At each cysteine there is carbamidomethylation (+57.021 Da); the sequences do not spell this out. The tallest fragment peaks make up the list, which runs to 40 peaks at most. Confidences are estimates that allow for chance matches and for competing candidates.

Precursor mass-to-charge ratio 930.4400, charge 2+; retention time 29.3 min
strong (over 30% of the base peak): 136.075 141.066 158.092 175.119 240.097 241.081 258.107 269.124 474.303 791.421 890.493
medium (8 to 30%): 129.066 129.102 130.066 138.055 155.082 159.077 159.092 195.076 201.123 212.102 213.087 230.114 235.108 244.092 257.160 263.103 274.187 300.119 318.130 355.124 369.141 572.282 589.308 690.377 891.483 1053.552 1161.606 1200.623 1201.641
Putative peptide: GTQEQDFYVTSETVVR selected as M+1
Probability: 80%
Alternative assignments: GTQEQ(deam)DFYVTSETVVR 10%
Measured neutral mass: 1858.865 Da (M+1 peak)
Fragment annotation for the leading candidate: [(136.075, "Y immonium"), (141.066, "b2-H2O"), (158.092, "y1-NH3"), (159.077, "b2"), (175.119, "y1"), (201.123, "VT internal"), (212.102, "TQ-H2O internal"), (230.114, "TQ internal"), (235.108, "DF-CO internal"), (240.097, "QE-H2O internal"), (244.092, "QD internal"), (257.160, "y2-NH3"), (258.107, "QE internal"), (263.103, "DF internal"), (269.124, "b3-H2O"), (274.187, "y2"), (300.119, "TSE-H2O internal"), (318.130, "TSE internal"), (474.303, "y4"), (690.377, "y6"), (791.421, "y7"), (890.493, "y8"), (1053.552, "y9"), (1200.623, "y10")]

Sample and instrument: The material is from Homo sapiens. Sample conditions: material: urinary exosomes. Peptides were generated by digestion with trypsin. The method of fragmentation was HCD.